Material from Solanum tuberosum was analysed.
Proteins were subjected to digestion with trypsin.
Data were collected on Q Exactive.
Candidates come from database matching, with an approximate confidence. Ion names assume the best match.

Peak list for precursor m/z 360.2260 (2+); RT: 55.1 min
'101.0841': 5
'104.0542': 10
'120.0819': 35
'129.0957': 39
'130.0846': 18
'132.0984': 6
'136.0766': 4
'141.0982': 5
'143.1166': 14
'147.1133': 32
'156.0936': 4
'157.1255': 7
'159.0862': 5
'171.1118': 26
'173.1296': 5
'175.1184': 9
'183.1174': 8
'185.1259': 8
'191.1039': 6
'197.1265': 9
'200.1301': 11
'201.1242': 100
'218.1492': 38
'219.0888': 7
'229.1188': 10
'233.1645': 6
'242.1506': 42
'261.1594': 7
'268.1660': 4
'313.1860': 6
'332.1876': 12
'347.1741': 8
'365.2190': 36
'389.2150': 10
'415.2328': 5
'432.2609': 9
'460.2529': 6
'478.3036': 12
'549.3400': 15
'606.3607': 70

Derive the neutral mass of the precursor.
718.437 Da, from (m/z − 1.00728) × 2.

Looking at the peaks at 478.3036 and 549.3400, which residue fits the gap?
That is a gap of 71.0364, so it matches alanine (A) (residue mass 71.0371).

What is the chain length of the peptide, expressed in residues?
A total of 7 residues.

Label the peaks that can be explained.
m/z 120.08: Imm-F
m/z 130.08: y1-NH3
m/z 143.12: a2
m/z 147.11: y1
m/z 171.11: b2
m/z 201.12: y2-NH3
m/z 218.15: y2
m/z 233.16: int. LF-CO
m/z 242.15: b3
m/z 261.16: int. LF
m/z 365.22: y3
m/z 478.30: y4
m/z 549.34: y5
m/z 606.36: y6

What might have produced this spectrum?
LGALFAK, probability 99%